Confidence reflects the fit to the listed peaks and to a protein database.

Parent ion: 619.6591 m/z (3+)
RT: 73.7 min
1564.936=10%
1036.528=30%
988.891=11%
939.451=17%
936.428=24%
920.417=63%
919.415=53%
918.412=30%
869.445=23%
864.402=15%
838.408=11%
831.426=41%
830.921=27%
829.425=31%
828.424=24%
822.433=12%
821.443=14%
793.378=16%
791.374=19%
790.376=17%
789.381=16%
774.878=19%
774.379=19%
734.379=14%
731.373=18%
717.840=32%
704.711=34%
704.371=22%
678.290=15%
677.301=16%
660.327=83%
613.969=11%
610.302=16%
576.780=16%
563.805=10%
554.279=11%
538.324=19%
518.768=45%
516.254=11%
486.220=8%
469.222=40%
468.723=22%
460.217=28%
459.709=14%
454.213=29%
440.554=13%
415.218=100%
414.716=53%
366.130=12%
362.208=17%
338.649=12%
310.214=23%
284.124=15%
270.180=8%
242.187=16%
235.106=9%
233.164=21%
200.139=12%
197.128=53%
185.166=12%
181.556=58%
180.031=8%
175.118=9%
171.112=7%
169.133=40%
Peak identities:
169.133 a2
175.118 y1
197.128 b2
284.124 int(DPA)
310.214 b3
518.768 y10++
538.324 b5
554.279 y5
660.327 y13++
717.840 y14++
774.379 y15++
774.878 y15++ M+1
821.443 b8
830.921 y16++
831.426 y16++ M+1
1036.528 y10
Top candidate: PVILDPADPTGNLGHNAR, 90%
PTMs: none
Monoisotopic mass: 1855.9541 Da
Error: +0.8 ppm
Cleavages seen: 7 of 17
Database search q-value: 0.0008
Source protein: 2'-5'-oligoadenylate synthase 3 (Oas3, Q8VI93)
Species: Mus musculus
Observed mass: 1855.955 Da
Order not fixed by the main ion series: P1-V2, P6-D8, P9-L13, G14-A17

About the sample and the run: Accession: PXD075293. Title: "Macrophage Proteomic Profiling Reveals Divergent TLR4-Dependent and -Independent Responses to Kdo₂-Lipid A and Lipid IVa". The sample was taken from Mus musculus. Recorded for this sample: strain: immortalized bone-marrow-derived macrophages (iBMDM); material: cells; genotype: wild type; treatment: Pam3CSK4 priming then transfected Kdo2-lipid A (double stimulation); time: 6 h priming then 24 h transfection. Protease used: trypsin. MS2 spectra: HCD, acquired on LTQ Orbitrap Elite.